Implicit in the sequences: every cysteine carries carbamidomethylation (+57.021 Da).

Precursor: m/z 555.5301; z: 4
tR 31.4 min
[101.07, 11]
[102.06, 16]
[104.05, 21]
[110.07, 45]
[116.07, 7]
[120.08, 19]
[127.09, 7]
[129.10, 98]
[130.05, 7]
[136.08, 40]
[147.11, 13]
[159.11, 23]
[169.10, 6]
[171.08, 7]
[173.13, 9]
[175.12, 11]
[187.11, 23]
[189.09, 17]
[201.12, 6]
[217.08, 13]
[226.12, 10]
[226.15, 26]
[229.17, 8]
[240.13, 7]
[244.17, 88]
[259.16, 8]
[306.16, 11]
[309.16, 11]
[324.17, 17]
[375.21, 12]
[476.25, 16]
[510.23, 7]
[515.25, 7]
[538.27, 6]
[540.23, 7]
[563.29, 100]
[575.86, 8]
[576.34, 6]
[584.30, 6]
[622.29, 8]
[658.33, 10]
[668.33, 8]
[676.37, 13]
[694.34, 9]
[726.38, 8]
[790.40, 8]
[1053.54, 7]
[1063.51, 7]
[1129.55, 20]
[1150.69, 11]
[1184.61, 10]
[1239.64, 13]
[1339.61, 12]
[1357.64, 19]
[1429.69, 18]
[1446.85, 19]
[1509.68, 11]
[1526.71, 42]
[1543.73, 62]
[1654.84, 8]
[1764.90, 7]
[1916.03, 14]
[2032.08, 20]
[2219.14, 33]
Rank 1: SVHTDKPKYQMNNISTMPK [secure, 99%]
Formula: C95H155N27O30S2 | Theoretical neutral mass: 2218.0875 Da | Precursor error: +1.7 ppm | Matched intensity: 66% | Cleavages seen: 12 of 18 | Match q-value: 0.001 | Order taken from the database: S1-V2, T4-K6, P7-Q10
Fragment assignments:
- y1, 147.11
- y2, 244.17
- y3, 375.21
- y4, 476.25
- y5, 563.29
- y6, 676.37
- b2, 187.11
- b3, 324.17
- b6, 668.33
- b10, 1184.61
- b11++, 658.33
- b12, 1429.69
- b13, 1543.73
- b13+++, 515.25
- y1-H2O, 129.10
- y2-H2O, 226.15
- b2-H2O, 169.10
- b3-H2O, 306.16
- b13-NH3, 1526.71
- a2, 159.11
- internal-ST-H2O, 171.08
- internal-IS-CO, 173.13
- internal-ST, 189.09
- internal-IS, 201.12
- internal-TD, 217.08
- immonium M, 104.05
- immonium H, 110.07
- immonium Y, 136.08

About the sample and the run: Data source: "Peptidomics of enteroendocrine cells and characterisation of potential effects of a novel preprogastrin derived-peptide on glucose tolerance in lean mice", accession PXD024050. The sample was obtained from Mus musculus. Measurement was carried out with no protease digestion. Instrument of acquisition: Q Exactive.